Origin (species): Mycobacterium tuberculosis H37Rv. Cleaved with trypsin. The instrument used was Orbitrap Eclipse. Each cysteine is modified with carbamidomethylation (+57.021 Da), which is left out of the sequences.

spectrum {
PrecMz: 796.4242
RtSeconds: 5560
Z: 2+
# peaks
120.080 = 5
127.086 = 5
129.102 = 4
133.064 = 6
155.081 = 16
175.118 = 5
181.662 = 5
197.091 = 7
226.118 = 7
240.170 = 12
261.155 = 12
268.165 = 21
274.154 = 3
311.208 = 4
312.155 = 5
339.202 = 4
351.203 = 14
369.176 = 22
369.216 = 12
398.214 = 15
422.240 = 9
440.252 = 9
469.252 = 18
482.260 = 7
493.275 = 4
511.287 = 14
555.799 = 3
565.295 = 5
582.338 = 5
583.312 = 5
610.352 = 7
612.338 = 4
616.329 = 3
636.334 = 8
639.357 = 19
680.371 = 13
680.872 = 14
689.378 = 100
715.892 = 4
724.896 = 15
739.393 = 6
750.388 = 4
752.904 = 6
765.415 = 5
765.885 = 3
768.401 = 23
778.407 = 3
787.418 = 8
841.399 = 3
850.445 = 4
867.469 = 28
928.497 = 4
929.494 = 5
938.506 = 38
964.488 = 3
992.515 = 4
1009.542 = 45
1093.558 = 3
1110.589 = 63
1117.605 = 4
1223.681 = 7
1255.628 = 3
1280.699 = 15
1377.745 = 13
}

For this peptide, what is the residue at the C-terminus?
Lysine (K).

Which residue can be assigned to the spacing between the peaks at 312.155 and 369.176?
With a residue mass of 57.021, glycine (G) matches the gap of 57.021.

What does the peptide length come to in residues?
It has 16 residues.

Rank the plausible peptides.
1. (ac)-TAPGLTAAVEGIAHNK (confidence 99%)

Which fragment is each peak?
- 261.155: y2 +NK
- 398.214: y3 +H
- 469.252: y4 +A
- 582.338: y5 +I
- 639.357: y6 +G
- 768.401: y7 +E
- 867.469: y8 +V
- 938.506: y9 +A
- 1009.542: y10 +A
- 1110.589: y11 +T
- 555.799: y11++
- 1223.681: y12 +L
- 612.338: y12++
- 1280.699: y13 +G
- 1377.745: y14 +P
- 689.378: y14++
- 724.896: y15++ +A
- 312.155: b3 +(ac)-TAP
- 369.176: b4 +G
- 482.260: b5 +L
- 583.312: b6 +T
- 129.102: y1-H2O
- 750.388: y7-H2O
- 850.445: y8-NH3
- 1093.558: y11-NH3
- 680.371: y14-H2O++
- 715.892: y15-H2O++
- 197.091: b2-H2O
- 565.295: b6-H2O
- 636.334: b7-H2O
- 787.418: prec-H2O++
- 127.086: internal PG-CO
- 155.081: internal PG
- 226.118: internal APG
- 268.165: internal PGL
- 339.202: internal APGL
- 369.216: internal PGLT
- 440.252: internal PGLTA
- 511.287: internal PGLTAA
- 680.872: y14-H2O++ isotope